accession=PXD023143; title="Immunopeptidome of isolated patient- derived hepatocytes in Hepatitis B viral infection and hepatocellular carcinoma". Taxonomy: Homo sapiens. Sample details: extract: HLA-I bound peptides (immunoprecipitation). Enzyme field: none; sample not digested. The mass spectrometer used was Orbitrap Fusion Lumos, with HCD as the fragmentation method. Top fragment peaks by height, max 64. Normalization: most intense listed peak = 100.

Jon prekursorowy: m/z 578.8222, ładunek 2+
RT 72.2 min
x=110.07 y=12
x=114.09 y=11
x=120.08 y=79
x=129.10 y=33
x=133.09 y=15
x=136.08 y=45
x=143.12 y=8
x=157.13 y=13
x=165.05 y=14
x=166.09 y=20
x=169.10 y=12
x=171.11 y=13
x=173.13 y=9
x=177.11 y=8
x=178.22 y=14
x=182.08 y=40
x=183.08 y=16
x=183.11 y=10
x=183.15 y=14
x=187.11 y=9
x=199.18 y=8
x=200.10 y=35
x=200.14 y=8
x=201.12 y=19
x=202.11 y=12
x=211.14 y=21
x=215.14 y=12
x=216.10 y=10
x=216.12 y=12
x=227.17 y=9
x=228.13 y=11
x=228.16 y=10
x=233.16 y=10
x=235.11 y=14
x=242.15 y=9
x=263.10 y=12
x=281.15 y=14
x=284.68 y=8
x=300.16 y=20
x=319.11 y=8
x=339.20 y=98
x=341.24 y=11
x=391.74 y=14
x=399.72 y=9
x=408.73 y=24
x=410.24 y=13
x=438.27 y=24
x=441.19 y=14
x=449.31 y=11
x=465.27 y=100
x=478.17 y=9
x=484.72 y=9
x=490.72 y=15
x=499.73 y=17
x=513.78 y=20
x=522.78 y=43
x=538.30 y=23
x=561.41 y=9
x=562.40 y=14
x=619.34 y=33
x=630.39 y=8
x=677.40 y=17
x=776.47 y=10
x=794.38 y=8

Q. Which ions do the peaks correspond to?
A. 182.08 = y1 | 281.15 = y2 | 619.34 = y5 | 200.10 = b2 | 410.24 = b4 | 538.30 = b5 | 183.08 = b2-NH3 | 136.08 = imm Y

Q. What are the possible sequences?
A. AQPLQPLQVY (confidence 99%)

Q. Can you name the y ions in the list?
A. y1, y2 and y5.

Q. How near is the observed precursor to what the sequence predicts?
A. Theory gives m/z 578.8217; the error is then +0.9 ppm.

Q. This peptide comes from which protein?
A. Histone deacetylase 5 (HDAC5, Q9UQL6), residues 633 to 642.

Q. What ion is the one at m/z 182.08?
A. m/z 182.08 = y1; the last residue (Y), charge 1+.